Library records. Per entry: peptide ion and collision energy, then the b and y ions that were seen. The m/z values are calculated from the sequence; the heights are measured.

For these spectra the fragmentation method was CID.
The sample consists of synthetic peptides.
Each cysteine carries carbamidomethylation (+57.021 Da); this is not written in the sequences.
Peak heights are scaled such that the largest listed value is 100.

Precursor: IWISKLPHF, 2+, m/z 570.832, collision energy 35
166.086   14 y1
257.145   1 y4(2+)
300.171   50 b2
303.145   9 y2
364.708   4 y6(2+)
371.237   1 b6(2+)
400.198   25 y3
413.255   11 b3
419.763   11 b7(2+)
421.250   14 y7(2+)
488.292   84 b8(2+)
500.287   10 b4
513.282   21 y4
514.290   34 y8(2+)
628.382   8 b5
641.377   11 y5
728.409   56 y6
741.466   17 b6
838.519   5 b7
841.493   100 y7
975.577   12 b8
1027.572   4 y8

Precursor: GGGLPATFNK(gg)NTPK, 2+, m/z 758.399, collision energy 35
244.166   2 y2
285.156   2 b4
345.213   1 y3
453.246   2 b6
459.256   1 y4
532.280   2 y8(2+)
554.293   2 b7
616.325   100 y10(2+)
672.867   3 y11(2+)
701.394   9 y5
729.889   2 y13(2+)
815.437   6 y6
962.505   8 y7
1057.542   1 b10
1063.553   9 y8
1134.590   3 y9
1171.585   1 b11
1231.643   23 y10
1272.633   4 b12

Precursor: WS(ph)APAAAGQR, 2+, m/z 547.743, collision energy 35
175.119   4 y1
303.178   3 y2
335.685   22 y7(2+)
354.085   16 b2
360.199   27 y3
371.204   10 y8(2+)
425.122   13 b3
431.236   29 y4
454.703   3 y9(2+)
502.273   16 y5
522.175   3 b4
573.310   5 y6
593.212   4 b5
664.249   4 b6
670.363   100 y7
735.286   1 b7
741.400   30 y8
908.399   6 y9
920.366   2 b9

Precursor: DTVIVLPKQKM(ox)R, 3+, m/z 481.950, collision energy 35
175.119   3 y1
217.082   8 b2
316.150   10 b3
402.231   14 y6(2+)
429.234   7 b4
433.771   1 b8(2+)
450.249   5 y3
458.773   23 y7(2+)
508.308   53 y8(2+)
528.303   3 b5
564.850   93 y9(2+)
578.308   3 y4
614.384   100 y10(2+)
635.365   2 b11(2+)
641.387   1 b6
664.908   2 y11(2+)
803.456   2 y6

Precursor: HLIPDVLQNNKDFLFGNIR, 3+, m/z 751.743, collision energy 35
251.150   10 b2
288.203   2 y2
364.234   5 b3
402.246   2 y3
459.267   5 y4
461.287   5 b4
491.261   2 y8(2+)
515.788   2 b9(2+)
555.309   3 y9(2+)
572.809   2 b10(2+)
576.314   5 b5
606.336   10 y5
612.330   1 y10(2+)
636.857   4 b11(2+)
669.352   5 y11(2+)
675.382   9 b6
694.370   9 b12(2+)
719.420   24 y6
733.381   49 y12(2+)
767.904   2 b13(2+)
788.466   3 b7
789.923   8 y13(2+)
824.446   4 b14(2+)
839.457   17 y14(2+)
866.488   10 y7
896.971   7 y15(2+)
897.981   4 b15(2+)
916.525   4 b8
926.491   3 b16(2+)
945.497   100 y16(2+)
981.515   9 y8
983.513   7 b17(2+)
1002.039   98 y17(2+)
1030.568   4 b9
1040.055   3 b18(2+)
1058.581   25 y18(2+)
1109.610   3 y9
1144.611   4 b10
1223.653   1 y10
1337.696   2 y11

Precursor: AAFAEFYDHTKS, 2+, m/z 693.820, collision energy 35
234.145   6 y2
290.150   33 b3
335.193   13 y3
361.187   17 b4
375.674   1 y6(2+)
449.209   2 y7(2+)
472.251   35 y4
490.230   29 b5
513.730   5 y8(2+)
549.249   26 y9(2+)
587.278   37 y5
622.783   80 y10(2+)
637.298   30 b6
641.299   69 b11(2+)
658.301   21 y11(2+)
750.342   60 y6
800.361   20 b7
897.410   100 y7
915.388   19 b8
1026.453   68 y8
1052.447   37 b9
1097.490   44 y9
1153.495   45 b10
1244.558   10 y10

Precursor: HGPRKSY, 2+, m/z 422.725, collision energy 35
182.081   8 y1
195.088   59 b2
224.624   2 b4(2+)
269.113   10 y2
288.672   37 b5(2+)
292.140   8 b3
325.685   1 y5(2+)
332.188   28 b6(2+)
354.195   44 y6(2+)
397.208   7 y3
448.242   7 b4
553.309   1 y4
576.336   16 b5
650.362   91 y5
663.369   4 b6
707.383   100 y6

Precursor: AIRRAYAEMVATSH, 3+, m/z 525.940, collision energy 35
156.077   10 y1
243.109   5 y2
344.156   4 y3
401.738   2 b7(2+)
415.194   4 y4
466.259   10 b8(2+)
497.331   2 b4
504.726   5 y9(2+)
514.262   33 y5
531.779   3 b9(2+)
568.368   1 b5
581.313   8 b10(2+)
616.832   13 b11(2+)
645.302   24 y6
667.356   25 b12(2+)
696.346   8 y12(2+)
710.872   100 b13(2+)

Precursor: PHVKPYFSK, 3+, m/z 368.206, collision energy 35
147.113   3 y1
231.645   4 b4(2+)
234.145   2 y2
235.119   44 b2
280.171   3 b5(2+)
321.168   28 y5(2+)
334.187   5 b3
361.703   13 b6(2+)
381.213   7 y3
385.216   3 y6(2+)
434.750   16 y7(2+)
435.237   21 b7(2+)
462.282   3 b4
478.753   10 b8(2+)
503.279   100 y8(2+)
544.277   5 y4
641.329   33 y5
769.424   5 y6

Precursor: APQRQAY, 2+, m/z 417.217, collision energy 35
169.097   5 b2
182.081   23 y1
253.118   6 y2
291.161   6 b5(2+)
326.680   40 b6(2+)
333.172   5 y5(2+)
381.698   100 y6(2+)
453.257   3 b4
537.278   9 y4
581.315   10 b5
652.353   35 b6
665.337   19 y5
762.389   2 y6

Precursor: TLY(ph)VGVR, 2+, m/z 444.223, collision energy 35
175.119   1 y1
215.139   19 b2
215.642   7 y4(2+)
274.187   2 y2
331.209   9 y3
393.699   7 y6(2+)
430.277   20 y4
458.169   10 b3
557.237   4 b4
673.307   100 y5
713.327   1 b6
786.391   2 y6

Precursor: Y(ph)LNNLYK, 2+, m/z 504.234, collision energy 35
147.113   5 y1
310.176   42 y2
357.121   34 b2
423.260   15 y3
471.164   8 b3
537.303   19 y4
585.207   10 b4
651.346   100 y5
698.291   34 b5
764.430   3 y6
861.354   41 b6

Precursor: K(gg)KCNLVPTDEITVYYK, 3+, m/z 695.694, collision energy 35
371.240   5 b2
379.703   6 b5(2+)
429.237   54 b6(2+)
473.239   2 y3
477.763   1 b7(2+)
528.287   1 b8(2+)
572.308   1 y4
614.808   100 y10(2+)
645.314   1 b4
650.322   3 b10(2+)
664.343   3 y11(2+)
673.356   3 y5
706.864   2 b11(2+)
757.388   1 b12(2+)
758.398   7 b5
786.440   2 y6
806.922   2 b13(2+)
857.466   40 b6
888.453   2 b14(2+)
915.482   1 y7
969.985   1 b15(2+)
1030.509   2 y8
1131.557   1 y9
1228.610   37 y10